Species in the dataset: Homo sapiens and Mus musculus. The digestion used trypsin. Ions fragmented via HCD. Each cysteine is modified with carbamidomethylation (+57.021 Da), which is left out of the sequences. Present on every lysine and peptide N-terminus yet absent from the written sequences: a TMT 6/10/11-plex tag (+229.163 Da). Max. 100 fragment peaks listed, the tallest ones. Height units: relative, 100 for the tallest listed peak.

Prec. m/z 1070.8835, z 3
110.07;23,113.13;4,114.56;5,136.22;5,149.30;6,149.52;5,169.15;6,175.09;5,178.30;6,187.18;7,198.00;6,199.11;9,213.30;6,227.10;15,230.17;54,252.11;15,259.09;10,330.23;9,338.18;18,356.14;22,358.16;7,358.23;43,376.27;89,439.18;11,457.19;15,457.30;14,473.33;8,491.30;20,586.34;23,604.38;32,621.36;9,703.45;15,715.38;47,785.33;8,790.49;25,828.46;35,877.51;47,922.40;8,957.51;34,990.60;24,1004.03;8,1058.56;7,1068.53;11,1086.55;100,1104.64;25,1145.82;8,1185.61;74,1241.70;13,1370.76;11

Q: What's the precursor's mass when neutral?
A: A neutral mass of 3209.629 Da follows from (m/z − 1.00728) × 3.

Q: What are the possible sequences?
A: QVEELEEVPEETQAEHNLSSVLDK
Posterior probability: 0.99
Close rivals: none in contention

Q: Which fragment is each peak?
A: 110.07 is immonium H | 199.11 is int PE-CO | 227.10 is int PE | 230.17 is whole tag | 252.11 is int HN | 259.09 is int EE | 330.23 is a1 | 356.14 is int PEE | 358.23 is b1 | 376.27 is y1 | 457.19 is int PEET | 457.30 is b2 | 491.30 is y2 | 586.34 is b3 | 604.38 is y3 | 621.36 is y9(2+) | 703.45 is y4 | 715.38 is b4 | 790.49 is y5 | 828.46 is b5 | 877.51 is y6 | 957.51 is b6 | 990.60 is y7 | 1058.56 is a7 | 1068.53 is b7-H2O | 1086.55 is b7 | 1104.64 is y8 | 1185.61 is b8 | 1241.70 is y9 | 1370.76 is y10

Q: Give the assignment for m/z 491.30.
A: The ion at m/z 491.30 is y2, corresponding to the last 2 residues (DK), charge 1+.